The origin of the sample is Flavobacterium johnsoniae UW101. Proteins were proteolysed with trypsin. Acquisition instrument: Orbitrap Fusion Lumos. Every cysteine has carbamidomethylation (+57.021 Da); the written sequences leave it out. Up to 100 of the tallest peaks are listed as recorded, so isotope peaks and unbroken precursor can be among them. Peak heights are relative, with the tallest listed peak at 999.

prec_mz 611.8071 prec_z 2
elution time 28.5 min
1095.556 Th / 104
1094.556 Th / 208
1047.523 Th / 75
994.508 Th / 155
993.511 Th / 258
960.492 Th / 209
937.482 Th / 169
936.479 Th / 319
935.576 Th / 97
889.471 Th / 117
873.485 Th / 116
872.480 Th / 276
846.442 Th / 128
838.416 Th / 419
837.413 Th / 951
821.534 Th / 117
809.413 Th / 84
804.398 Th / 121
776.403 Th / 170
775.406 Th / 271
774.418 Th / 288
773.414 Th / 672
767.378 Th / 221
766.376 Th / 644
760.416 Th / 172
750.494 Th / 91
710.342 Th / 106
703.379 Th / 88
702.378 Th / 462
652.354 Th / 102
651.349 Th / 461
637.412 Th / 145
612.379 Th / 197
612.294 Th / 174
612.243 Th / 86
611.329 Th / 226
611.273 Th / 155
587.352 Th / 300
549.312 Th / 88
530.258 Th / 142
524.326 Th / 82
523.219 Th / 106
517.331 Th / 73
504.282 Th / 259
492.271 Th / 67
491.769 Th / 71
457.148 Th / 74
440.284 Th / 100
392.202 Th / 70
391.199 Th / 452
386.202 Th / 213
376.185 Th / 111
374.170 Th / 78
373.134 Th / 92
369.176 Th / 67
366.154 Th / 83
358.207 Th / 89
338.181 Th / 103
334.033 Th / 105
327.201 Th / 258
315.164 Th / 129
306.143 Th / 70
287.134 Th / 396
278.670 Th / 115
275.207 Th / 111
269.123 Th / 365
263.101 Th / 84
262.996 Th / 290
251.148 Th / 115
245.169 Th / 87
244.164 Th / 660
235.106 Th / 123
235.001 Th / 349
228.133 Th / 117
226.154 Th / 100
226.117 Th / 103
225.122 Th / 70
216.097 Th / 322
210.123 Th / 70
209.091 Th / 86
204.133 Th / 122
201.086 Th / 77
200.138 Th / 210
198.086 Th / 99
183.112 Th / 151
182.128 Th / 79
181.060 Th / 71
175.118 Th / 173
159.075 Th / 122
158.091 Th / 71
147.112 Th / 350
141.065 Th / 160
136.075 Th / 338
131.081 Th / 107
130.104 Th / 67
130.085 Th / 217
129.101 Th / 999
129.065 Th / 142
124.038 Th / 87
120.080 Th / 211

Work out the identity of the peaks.
120.080  immonium F
129.101  y1-H2O
130.085  y1-NH3
130.104  y1-H2O+i
131.081  a2
141.065  b2-H2O
147.112  y1
159.075  b2
226.154  y2-H2O
244.164  y2
245.169  y2+i
269.123  b3-H2O
287.134  b3
315.164  SQV internal
327.201  y3-CH4SO
358.207  a4
369.176  b4-NH3
374.170  y3-NH3
376.185  DFI internal
386.202  b4
391.199  y3
392.202  y3+i
440.284  y4-CH4SO
504.282  y4
523.219  DFIM[Oxidation] internal
587.352  y5-CH4SO
651.349  y5
652.354  y5+i
702.378  y6-CH4SO
703.379  y6-CH4SO+i
766.376  y6
767.378  y6+i
773.414  y7-CH4SO
774.418  y7-CH4SO+i
837.413  y7
838.416  y7+i
872.480  y8-CH4SO
873.485  y8-CH4SO+i
936.479  y8
937.482  y8+i

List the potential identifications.
1. ASQVADFIM[Oxidation]PK (confident, 99%)
Likely co-fragmented peptide: KTFAPEFLNR, charge 2, m/z 611.83; its peaks: y1 175.118, y4 549.312, y6 775.406, y7 846.442, y8 993.511, y9 1094.556